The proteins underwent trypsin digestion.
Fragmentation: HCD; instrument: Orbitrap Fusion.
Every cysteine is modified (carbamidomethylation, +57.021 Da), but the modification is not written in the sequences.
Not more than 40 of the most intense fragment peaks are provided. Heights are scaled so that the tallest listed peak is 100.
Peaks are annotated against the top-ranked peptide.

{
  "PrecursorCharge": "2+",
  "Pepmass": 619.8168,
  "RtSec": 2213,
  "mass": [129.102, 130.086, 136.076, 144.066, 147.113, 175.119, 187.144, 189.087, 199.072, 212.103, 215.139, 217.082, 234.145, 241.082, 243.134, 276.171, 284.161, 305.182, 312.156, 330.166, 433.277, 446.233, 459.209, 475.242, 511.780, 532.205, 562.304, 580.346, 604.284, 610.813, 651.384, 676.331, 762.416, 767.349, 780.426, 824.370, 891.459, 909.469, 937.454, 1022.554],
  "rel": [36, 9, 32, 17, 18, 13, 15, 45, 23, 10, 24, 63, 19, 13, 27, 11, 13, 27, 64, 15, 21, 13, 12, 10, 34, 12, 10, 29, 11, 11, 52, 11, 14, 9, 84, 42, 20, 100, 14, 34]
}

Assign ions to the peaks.
129.102: y1-H2O
130.086: y1-NH3
147.113: y1
187.144: internal TL-CO
189.087: a2
199.072: b2-H2O
215.139: internal TL
217.082: b2
234.145: y2
243.134: internal LE
276.171: internal FK
305.182: y3
312.156: b3-H2O
330.166: b3
433.277: y4
446.233: y8-H2O²⁺
459.209: b4
511.780: y9²⁺
562.304: y10²⁺
580.346: y5
610.813: p-H2O²⁺
651.384: y6
762.416: y7-H2O
780.426: y7
891.459: y8-H2O
909.469: y8
1022.554: y9

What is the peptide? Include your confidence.
#1 DTLEEAFKASK (confidence 99%)

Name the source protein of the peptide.
Porin (SMUL_3013, A0AA86DZD5, Sulfurospirillum multivorans), residues 22 to 32.

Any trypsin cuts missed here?
The enzyme failed to cut after K8, giving a count of 1.

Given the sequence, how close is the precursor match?
Theoretical m/z 619.8168; mass error 0.0 ppm.